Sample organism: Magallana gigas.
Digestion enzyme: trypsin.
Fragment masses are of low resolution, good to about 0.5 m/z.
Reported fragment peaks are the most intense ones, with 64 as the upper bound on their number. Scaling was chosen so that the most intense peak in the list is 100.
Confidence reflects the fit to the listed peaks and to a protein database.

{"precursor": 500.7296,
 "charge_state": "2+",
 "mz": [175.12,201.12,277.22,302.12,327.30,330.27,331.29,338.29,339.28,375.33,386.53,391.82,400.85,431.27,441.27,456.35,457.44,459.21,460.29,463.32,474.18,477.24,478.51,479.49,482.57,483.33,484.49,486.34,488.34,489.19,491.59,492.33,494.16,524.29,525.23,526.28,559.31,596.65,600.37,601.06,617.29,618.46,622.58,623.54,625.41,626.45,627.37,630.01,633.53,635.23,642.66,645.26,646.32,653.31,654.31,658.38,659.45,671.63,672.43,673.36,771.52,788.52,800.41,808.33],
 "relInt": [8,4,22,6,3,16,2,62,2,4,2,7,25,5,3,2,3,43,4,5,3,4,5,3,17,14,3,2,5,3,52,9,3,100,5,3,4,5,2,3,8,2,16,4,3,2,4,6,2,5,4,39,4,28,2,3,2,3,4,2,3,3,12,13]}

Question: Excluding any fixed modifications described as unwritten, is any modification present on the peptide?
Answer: Modifications to report: none.

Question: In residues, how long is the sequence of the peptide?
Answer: 7 residues.

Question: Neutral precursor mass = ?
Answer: That works out to 999.445 Da: (m/z − 1.00728) × 2.

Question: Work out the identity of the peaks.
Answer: 175.12 y1+ +R, 338.29 y2+ +Y, 524.29 y3+ +W, 653.31 y4+ +E, 800.41 y5+ +F, 400.85 y5++, 201.12 b2+ +EA, 477.24 b4+ +FE, 330.27 b3-H2O+, 459.21 b4-H2O+, 645.26 b5-H2O+, 808.33 b6-H2O+, 491.59 prec-H2O++, 460.29 b4-H2O+ isotope, 525.23 y3+ isotope, 646.32 b5-H2O+ isotope, 654.31 y4+ isotope

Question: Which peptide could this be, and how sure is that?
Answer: EAFEWYR
Match confidence: 0.99

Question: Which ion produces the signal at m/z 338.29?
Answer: Ion y2+ is the peak at m/z 338.29: the last 2 residues (YR), charge 1+.

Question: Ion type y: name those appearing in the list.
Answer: y1, y2, y3, y4 and y5.

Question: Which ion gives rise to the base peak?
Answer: That peak, m/z 524.29, is y3+: the last 3 residues (WYR), charge 1+.